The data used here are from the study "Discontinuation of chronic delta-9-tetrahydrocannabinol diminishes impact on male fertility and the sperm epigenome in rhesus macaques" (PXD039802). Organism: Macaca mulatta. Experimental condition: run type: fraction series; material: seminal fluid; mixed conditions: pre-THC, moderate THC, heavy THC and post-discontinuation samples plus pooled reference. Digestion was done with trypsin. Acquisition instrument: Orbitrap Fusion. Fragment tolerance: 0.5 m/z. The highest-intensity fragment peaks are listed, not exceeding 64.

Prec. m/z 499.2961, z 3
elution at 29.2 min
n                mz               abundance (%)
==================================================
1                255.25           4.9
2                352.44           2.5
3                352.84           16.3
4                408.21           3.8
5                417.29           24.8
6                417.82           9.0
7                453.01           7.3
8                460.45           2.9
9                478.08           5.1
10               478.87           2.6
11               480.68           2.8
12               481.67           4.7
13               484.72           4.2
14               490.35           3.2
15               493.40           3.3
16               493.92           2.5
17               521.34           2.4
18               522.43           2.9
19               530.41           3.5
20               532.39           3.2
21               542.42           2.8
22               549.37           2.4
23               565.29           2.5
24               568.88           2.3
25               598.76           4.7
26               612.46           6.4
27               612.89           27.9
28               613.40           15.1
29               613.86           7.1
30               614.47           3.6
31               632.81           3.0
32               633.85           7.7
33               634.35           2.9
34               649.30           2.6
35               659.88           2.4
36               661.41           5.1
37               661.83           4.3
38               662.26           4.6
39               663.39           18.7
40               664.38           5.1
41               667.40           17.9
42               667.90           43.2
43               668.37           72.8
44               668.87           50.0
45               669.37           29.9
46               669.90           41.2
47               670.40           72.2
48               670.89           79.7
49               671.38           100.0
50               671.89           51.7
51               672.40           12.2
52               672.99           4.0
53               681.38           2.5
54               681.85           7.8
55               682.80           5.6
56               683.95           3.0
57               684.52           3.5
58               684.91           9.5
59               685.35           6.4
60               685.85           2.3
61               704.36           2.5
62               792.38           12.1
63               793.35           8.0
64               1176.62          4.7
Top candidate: (tmtpro)-QTEEK(tmtpro)PR (90%)
Monoisotopic mass: 1494.8651 Da | Error: +0.9 ppm | Share of listed intensity explained: 14% | Source protein: Semenogelin II (A0A5F8AN13) | Species: Macaca mulatta | Measured neutral mass: 1494.866 Da
Peaks accounted for:
y3: 704.36
y3^2: 352.84
y4^2: 417.29
y6^2: 532.39
b3: 663.39
b4: 792.38
b5^2: 612.89
b6^2: 661.41
b3 M+1: 664.38
b4 M+1: 793.35